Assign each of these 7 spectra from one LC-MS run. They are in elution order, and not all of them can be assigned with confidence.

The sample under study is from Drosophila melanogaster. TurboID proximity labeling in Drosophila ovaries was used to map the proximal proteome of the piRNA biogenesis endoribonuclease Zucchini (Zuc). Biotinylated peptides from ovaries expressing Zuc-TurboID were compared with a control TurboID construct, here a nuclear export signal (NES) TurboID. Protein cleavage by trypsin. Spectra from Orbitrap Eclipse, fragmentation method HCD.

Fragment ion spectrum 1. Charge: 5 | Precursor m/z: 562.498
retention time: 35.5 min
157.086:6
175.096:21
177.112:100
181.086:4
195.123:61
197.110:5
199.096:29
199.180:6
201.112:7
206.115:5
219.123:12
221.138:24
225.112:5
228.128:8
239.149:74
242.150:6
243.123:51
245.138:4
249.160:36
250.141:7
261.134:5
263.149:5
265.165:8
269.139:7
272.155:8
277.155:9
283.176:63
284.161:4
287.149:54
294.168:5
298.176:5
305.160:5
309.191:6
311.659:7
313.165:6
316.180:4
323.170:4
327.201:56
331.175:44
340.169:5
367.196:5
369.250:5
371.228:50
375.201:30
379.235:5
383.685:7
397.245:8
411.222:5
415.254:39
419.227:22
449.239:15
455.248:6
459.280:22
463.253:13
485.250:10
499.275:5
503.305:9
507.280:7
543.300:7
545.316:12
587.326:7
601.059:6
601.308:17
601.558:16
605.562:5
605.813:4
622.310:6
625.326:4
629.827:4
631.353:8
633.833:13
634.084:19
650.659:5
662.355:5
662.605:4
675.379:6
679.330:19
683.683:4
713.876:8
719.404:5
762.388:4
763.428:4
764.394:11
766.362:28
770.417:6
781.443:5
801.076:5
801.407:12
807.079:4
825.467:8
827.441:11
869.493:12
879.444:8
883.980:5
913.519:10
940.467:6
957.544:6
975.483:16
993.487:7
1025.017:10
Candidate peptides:
- YLLQGGKVAVVRC[Carbamidomethyl]EELNLSGHFYR 0.90
Explained intensity: 14% | Bonds covered: 11 of 23 | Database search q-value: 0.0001 | Source protein: Large ribosomal subunit protein uL13 (RpL13A, Q9VNE9) | Organism: Drosophila melanogaster | Precursor neutral mass: 2807.454 Da | Order not shown by the fragments: Y1-L2, G5-K7, A9-L16, F22-R24
Marked peaks: 249.160 [a2+], 277.155 [b2+], 311.659 [y4++], 340.169 [y5++], 383.685 [y6++], 485.250 [y3+], 622.310 [y4+], 650.659 [y16+++], 679.330 [y5+], 683.683 [y17+++], 764.394 [y20+++], 766.362 [y6+], 807.079 [y21+++], 879.444 [y7+], 913.519 [b9-NH3+], 975.483 [y16++], 993.487 [y8+], 1025.017 [y17++]

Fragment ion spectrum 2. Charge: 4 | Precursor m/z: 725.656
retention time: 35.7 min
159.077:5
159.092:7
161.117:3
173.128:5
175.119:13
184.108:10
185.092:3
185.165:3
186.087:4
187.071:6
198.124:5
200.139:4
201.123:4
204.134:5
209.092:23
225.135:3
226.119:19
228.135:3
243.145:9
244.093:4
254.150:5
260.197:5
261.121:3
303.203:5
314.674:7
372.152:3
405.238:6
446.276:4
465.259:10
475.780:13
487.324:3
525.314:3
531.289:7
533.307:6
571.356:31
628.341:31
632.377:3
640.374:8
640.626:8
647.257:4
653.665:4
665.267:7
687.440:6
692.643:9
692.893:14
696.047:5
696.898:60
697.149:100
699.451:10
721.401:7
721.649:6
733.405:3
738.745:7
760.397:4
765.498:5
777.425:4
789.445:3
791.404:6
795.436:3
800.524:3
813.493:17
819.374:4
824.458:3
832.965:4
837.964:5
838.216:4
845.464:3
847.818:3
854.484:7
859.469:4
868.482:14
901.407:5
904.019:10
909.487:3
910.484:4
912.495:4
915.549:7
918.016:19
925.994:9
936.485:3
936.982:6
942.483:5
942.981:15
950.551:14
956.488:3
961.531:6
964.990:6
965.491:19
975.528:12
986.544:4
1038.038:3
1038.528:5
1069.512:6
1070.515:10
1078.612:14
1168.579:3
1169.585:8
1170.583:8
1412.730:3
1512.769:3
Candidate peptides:
- DPEPQVRRVALVAFNSAVHNKPSLVR 0.60
Precursor neutral mass: 2898.595 Da
Marked peaks: 175.119 [y1+], 185.092 [a2+], 475.780 [y8++], 525.314 [y9++], 571.356 [y5+], 640.374 [y23++++], 640.626 [y23++++ isotope], 696.898 [y25++++], 697.149 [y25++++ isotope], 699.451 [y6+], 721.401 [precursor-NH3++++], 721.649 [precursor-NH3++++ isotope], 813.493 [y7+], 837.964 [b15-H2O++], 925.994 [b17++], 950.551 [y8+], 975.528 [b18++]

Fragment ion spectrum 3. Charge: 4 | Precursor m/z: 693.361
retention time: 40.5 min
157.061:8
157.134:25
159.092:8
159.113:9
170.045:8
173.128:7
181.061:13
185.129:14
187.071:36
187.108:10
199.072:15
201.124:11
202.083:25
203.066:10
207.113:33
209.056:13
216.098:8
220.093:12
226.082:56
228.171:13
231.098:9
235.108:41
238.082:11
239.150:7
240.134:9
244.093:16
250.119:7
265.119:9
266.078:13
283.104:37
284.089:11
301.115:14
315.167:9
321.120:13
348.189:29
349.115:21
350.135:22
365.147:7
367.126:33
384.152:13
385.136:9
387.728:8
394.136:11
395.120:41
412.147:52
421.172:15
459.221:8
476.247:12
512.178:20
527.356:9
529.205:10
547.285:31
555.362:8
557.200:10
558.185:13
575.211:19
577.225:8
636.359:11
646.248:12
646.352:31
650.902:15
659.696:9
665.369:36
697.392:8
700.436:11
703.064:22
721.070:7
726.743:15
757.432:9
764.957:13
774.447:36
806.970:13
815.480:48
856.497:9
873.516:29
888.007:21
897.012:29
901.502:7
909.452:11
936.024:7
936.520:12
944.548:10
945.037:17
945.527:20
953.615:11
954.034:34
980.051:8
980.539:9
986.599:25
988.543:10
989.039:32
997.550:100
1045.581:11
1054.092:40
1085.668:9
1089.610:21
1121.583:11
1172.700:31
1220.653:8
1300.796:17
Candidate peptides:
- ENGEYALSNYTEVKSVIVKVAQKNS 0.99
Explained intensity: 74% | Bonds covered: 21 of 24 | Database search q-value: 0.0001 | Precursor neutral mass: 2769.415 Da | Order not shown by the fragments: E1-N2, E4-Y5, N24-S25
Marked peaks: 157.134 [int AL-CO], 159.113 [int SV-CO], 173.128 [int LS-CO], 185.129 [int AL], 187.071 [int GE], 187.108 [int SV], 201.124 [int LS], 202.083 [y2-H2O+], 203.066 [y2-NH3+], 207.113 [int YA-CO], 216.098 [a2+], 220.093 [y2+], 226.082 [b2-H2O+], 228.171 [int VK], 231.098 [int TE], 235.108 [int YA], 244.093 [b2+], 265.119 [int YT], 283.104 [b3-H2O+], 284.089 [b3-NH3+], 301.115 [b3+], 315.167 [y6-NH3++], 348.189 [y3+], 350.135 [int GEY], 365.147 [int SNY], 387.728 [y7++], 412.147 [b4-H2O+], 421.172 [int GEYA], 459.221 [y4-NH3+], 476.247 [y4+], 547.285 [y5+], 575.211 [b5-H2O+], 636.359 [y17+++], 646.248 [b6-H2O+], 646.352 [y6+], 650.902 [y12++], 665.369 [y18+++], 700.436 [y13++], 703.064 [y19+++], 726.743 [y20+++], 764.957 [y14++], 774.447 [y7+], 806.970 [y15-NH3++], 815.480 [y15++], 856.497 [y8-NH3+], 873.516 [y8+], 888.007 [y16-H2O++], 897.012 [y16++], 945.037 [y17-H2O++], 945.527 [y17-NH3++], 954.034 [y17++], 986.599 [y9+], 988.543 [y18-H2O++], 989.039 [y18-NH3++], 997.550 [y18++], 1045.581 [y19-NH3++], 1054.092 [y19++], 1085.668 [y10+], 1089.610 [y20++], 1172.700 [y11+], 1300.796 [y12+]

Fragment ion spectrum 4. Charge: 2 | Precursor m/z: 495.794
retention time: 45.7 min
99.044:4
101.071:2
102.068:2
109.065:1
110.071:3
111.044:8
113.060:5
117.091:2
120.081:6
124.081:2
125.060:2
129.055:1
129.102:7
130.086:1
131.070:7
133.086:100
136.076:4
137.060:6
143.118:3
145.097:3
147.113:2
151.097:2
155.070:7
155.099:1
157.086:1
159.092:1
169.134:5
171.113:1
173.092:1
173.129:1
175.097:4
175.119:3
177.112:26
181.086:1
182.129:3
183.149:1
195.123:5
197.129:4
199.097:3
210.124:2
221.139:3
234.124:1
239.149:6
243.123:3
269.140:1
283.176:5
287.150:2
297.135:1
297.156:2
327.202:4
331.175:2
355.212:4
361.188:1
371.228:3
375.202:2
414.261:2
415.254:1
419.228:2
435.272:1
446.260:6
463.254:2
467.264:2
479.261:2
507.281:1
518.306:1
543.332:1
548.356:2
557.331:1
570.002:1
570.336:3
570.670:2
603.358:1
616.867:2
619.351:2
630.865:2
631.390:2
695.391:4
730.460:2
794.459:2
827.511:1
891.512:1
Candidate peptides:
- VPVM[Oxidation]LLFR 0.90
Explained intensity: 13% | Bonds covered: 6 of 7 | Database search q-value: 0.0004 | Source protein: Proteasome assembly chaperone 2 (Dmel\CG12321, Q9VEC2) | Organism: Drosophila melanogaster | Precursor neutral mass: 989.573 Da | Order not shown by the fragments: L6-F7
Marked peaks: 120.081 [imm(F)], 169.134 [a2+], 175.119 [y1+], 197.129 [b2+], 414.261 [y7-CH4SO++], 435.272 [y3+], 446.260 [y7++], 548.356 [y4+], 631.390 [y5-CH4SO+], 695.391 [y5+], 730.460 [y6-CH4SO+], 794.459 [y6+], 827.511 [y7-CH4SO+], 891.512 [y7+]

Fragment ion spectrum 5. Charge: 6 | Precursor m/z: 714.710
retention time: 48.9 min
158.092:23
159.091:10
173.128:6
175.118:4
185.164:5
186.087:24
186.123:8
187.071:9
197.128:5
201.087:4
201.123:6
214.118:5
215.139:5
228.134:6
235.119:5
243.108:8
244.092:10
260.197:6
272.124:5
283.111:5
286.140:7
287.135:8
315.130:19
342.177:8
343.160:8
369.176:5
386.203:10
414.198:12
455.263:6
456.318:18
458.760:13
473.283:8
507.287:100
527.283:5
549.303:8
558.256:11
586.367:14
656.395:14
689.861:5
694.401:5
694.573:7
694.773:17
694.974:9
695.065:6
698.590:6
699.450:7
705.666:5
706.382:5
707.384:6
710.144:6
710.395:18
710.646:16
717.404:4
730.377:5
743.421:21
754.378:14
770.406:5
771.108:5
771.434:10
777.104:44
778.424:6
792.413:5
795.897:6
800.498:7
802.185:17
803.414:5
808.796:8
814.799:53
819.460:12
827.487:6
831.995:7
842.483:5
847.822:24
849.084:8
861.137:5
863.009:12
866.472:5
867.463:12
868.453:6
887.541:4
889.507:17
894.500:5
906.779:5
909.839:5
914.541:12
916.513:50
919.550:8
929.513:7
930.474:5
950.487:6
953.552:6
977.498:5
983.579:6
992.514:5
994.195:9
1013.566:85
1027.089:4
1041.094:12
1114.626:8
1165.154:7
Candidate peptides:
- NAGVLPHVQKSWYTVMGAGARGYKWAEVNVPPYAEPVIK 0.90
Explained intensity: 30% | Bonds covered: 10 of 38 | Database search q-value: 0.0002 | Source protein: AT01533p (Tmem214, Q9VKM7) | Organism: Drosophila melanogaster | Precursor neutral mass: 4282.216 Da | Order not shown by the fragments: N1-A2, P6-V15, M16-V30, A34-E35, P36-V37, I38-K39
Marked peaks: 158.092 [a2+], 159.091 [imm(W)], 186.087 [b2+], 228.134 [int AGV], 243.108 [b3+], 260.197 [y2+], 342.177 [b4+], 343.160 [int EVN], 455.263 [b5+], 456.318 [y4+], 507.287 [y9++], 558.256 [int PPYAE], 656.395 [y6+], 819.460 [y7+], 868.453 [y24+++], 1013.566 [y9+]
Likely also present: AGGEVLTFDQLALRSPTGKNTLLLQGR/4 at m/z 714.65, with 175.118 [y1+], 315.130 [b4+], 414.198 [b5+], 473.283 [y4+], 527.283 [b6+], 586.367 [y5+], 699.450 [y6+], 800.498 [y7+], 914.541 [y8+]

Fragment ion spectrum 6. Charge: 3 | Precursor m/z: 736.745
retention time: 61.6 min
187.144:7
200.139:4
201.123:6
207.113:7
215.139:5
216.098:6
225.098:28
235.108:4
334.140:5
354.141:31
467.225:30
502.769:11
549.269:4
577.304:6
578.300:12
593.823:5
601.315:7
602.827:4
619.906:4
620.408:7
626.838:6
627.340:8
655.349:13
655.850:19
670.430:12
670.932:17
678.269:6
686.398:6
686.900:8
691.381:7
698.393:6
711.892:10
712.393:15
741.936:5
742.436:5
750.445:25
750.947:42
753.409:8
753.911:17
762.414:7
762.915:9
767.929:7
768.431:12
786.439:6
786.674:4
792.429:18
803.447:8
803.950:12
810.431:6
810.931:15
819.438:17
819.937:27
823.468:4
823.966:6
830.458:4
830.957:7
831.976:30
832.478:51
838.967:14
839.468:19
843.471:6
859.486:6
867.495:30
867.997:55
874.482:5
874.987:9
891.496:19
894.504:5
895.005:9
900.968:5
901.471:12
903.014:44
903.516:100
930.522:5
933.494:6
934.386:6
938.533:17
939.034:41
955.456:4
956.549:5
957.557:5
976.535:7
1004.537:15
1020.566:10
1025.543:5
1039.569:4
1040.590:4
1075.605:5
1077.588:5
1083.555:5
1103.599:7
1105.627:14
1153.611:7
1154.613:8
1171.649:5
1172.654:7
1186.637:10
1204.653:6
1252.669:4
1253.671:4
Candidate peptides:
- IFRPFGTNAVTIVTISNVMK 0.99
Explained intensity: 12% | Bonds covered: 9 of 19 | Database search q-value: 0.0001 | Source protein: Mediator of RNA polymerase II transcription subunit 27 (MED27, Q9VNG0) | Organism: Drosophila melanogaster | Precursor neutral mass: 2207.213 Da | Order not shown by the fragments: I1-N8, N17-K20
Marked peaks: 502.769 [b9++], 578.300 [y5+], 593.823 [b11-H2O++], 602.827 [b11++], 691.381 [y6+], 792.429 [y7+], 859.486 [b16++], 891.496 [y8+], 933.494 [b8+], 976.535 [a9+], 1004.537 [b9+], 1075.605 [a10+], 1103.599 [b10+], 1105.627 [y10+], 1186.637 [b11-H2O+], 1204.653 [b11+]

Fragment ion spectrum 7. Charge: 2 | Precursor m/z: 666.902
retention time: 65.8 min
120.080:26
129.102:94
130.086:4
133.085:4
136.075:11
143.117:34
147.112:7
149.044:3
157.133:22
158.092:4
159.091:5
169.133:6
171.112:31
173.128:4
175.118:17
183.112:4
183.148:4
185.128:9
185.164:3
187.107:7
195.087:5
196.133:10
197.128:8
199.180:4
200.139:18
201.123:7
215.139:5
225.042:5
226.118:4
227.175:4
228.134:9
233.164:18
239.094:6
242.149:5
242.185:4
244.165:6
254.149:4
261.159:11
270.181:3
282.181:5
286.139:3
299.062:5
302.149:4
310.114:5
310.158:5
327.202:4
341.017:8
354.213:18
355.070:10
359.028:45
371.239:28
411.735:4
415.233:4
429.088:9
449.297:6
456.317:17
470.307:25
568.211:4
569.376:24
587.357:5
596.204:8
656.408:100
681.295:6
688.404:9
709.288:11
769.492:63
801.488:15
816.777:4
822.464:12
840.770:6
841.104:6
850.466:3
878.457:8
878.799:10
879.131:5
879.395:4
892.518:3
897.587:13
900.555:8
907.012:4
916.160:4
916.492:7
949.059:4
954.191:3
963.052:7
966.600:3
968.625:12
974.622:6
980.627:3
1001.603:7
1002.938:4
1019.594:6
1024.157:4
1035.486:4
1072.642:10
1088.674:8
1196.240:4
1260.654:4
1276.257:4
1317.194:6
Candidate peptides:
- LFATVLTMPVLK 0.90
Explained intensity: 22% | Bonds covered: 8 of 11 | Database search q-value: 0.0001 | Source protein: Probable ATP-dependent RNA helicase Dbp73D (Dbp73D, P26802) | Organism: Drosophila melanogaster | Precursor neutral mass: 1331.789 Da | Order not shown by the fragments: L1-F2, P9-L11
Marked peaks: 120.080 [imm(F)], 129.102 [y1-H2O+], 130.086 [y1-NH3+], 147.112 [y1+], 233.164 [a2+], 242.185 [y2-H2O+], 261.159 [b2+], 415.233 [b4-H2O+], 456.317 [y4+], 587.357 [y5+], 688.404 [y6+], 801.488 [y7+], 900.555 [y8+], 1001.603 [y9+], 1072.642 [y10+]